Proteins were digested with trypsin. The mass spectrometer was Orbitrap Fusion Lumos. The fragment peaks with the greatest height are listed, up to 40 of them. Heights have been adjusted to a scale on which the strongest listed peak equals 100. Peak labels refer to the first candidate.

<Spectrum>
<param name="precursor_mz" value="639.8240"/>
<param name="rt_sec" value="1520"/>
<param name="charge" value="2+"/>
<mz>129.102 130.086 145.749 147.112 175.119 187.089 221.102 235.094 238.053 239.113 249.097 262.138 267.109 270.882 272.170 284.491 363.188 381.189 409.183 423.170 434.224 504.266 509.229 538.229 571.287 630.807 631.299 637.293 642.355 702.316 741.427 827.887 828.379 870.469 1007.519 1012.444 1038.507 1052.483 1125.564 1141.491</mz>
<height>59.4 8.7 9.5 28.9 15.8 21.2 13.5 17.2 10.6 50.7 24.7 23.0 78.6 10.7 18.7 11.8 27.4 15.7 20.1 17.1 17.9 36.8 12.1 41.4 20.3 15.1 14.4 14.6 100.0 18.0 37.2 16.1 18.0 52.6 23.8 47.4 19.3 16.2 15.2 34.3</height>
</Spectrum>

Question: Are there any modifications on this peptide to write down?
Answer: No, none.

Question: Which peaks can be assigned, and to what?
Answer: y1 175.119, a4 381.189, b4 409.183, y8++ 504.266, b5 538.229, b6 637.293, y5 642.355, y6 741.427, y7 870.469, y8 1007.519

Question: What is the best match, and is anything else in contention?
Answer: AAEHEVPLQER
Assignment confidence: 99%
Could also be: none close

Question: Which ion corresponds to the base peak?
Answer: The peak at m/z 642.355 is y5: the last 5 residues (PLQER), charge 1+.

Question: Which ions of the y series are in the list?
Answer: y1, y5, y6, y7 and y8.